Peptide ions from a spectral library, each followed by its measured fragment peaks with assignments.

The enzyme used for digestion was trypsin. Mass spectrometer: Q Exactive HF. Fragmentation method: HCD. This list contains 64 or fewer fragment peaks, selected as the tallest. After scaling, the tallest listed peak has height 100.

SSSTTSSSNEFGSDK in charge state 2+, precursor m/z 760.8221
BEGIN PEAKS
1) 100.375 = 10
2) 100.782 = 10
3) 129.066 = 19
4) 129.103 = 25 y1-18
5) 130.086 = 13 y1-17
6) 143.081 = 15
7) 147.077 = 41 a2
8) 147.113 = 29 y1
9) 157.061 = 13 b2-18
10) 161.092 = 22
11) 171.077 = 24
12) 175.072 = 28 b2
13) 200.234 = 9
14) 226.082 = 27
15) 231.559 = 10
16) 239.106 = 18
17) 240.097 = 13
18) 244.093 = 28 b3-18
19) 254.114 = 10
20) 258.108 = 12
21) 262.140 = 12 y2
22) 272.126 = 18
23) 304.922 = 11
24) 315.203 = 11
25) 327.130 = 13
26) 345.141 = 31 b4-18
27) 406.193 = 44 y4
28) 409.298 = 10
29) 428.178 = 21
30) 434.260 = 11
31) 437.127 = 19
32) 444.074 = 10
33) 446.189 = 21 b5-18
34) 450.223 = 19
35) 515.213 = 12
36) 553.263 = 51 y5
37) 554.281 = 59
38) 612.764 = 15
39) 656.281 = 16
40) 676.387 = 37
41) 682.301 = 19 y6
42) 724.770 = 29
43) 726.752 = 13
44) 736.805 = 10
45) 742.781 = 37
46) 744.757 = 17
47) 796.349 = 22 y7
48) 819.837 = 12
49) 883.381 = 50 y8
50) 970.412 = 83 y9
51) 1039.438 = 12 y10-18
52) 1057.443 = 100 y10
53) 1158.493 = 57 y11
54) 1259.534 = 21 y12
END PEAKS
Confidence: 99%